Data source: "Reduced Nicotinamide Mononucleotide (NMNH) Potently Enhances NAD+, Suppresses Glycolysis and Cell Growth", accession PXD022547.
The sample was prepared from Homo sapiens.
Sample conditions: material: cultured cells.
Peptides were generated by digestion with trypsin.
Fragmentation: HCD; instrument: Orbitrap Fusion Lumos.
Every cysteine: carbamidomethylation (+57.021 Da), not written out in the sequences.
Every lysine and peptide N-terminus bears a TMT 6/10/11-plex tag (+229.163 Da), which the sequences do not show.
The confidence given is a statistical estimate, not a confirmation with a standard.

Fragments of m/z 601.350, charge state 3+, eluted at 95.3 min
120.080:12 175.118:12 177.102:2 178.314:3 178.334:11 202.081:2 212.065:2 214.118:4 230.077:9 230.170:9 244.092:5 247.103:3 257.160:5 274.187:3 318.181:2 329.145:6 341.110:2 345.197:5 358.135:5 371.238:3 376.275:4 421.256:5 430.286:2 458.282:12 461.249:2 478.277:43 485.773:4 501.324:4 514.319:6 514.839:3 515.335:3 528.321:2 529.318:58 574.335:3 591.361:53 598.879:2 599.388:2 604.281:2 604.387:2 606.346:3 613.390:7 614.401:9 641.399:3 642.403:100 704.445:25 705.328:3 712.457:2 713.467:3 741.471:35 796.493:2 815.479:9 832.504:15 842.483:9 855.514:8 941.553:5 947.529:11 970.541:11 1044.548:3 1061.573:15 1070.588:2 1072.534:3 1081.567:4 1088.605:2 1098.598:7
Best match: DLALVNDQLLGFVR
Estimated probability: 99%
Formula: C79[13C]4H137N20[15N]O23 | Calculated mass: 1801.0301 Da | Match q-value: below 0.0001 | Species: Homo sapiens
Peaks accounted for:
120.080 12 imm F
175.118 12 y1
177.102 2 unassigned
178.314 3 unassigned
178.334 11 unassigned
202.081 2 ND-CO internal
212.065 2 unassigned
214.118 4 VN internal
230.077 9 ND internal
230.170 9 whole tag
244.092 5 DQ internal
247.103 3 unassigned
257.160 5 y2-NH3
274.187 3 y2
318.181 2 LGF internal
329.145 6 VND internal
341.110 2 unassigned
345.197 5 b1
358.135 5 NDQ internal
371.238 3 unassigned
376.275 4 unassigned
421.256 5 y3
430.286 2 a2
458.282 12 b2
461.249 2 y4-NH3
478.277 43 y4
485.773 4 unassigned
501.324 4 a3
514.319 6 unassigned
514.839 3 unassigned
515.335 3 unassigned
528.321 2 unassigned
529.318 58 b3
574.335 3 y5-NH3
591.361 53 y5
598.879 2 unassigned
599.388 2 unassigned
604.281 2 unassigned
604.387 2 unassigned
606.346 3 unassigned
613.390 7 unassigned
614.401 9 unassigned
641.399 3 unassigned
642.403 100 b4
704.445 25 y6
705.328 3 unassigned
712.457 2 unassigned
713.467 3 unassigned
741.471 35 b5
796.493 2 unassigned
815.479 9 y7-NH3
832.504 15 y7
842.483 9 unassigned
855.514 8 b6
941.553 5 unassigned
947.529 11 y8
970.541 11 b7
1044.548 3 y9-NH3
1061.573 15 y9
1070.588 2 unassigned
1072.534 3 unassigned
1081.567 4 b8-NH3
1088.605 2 unassigned
1098.598 7 b8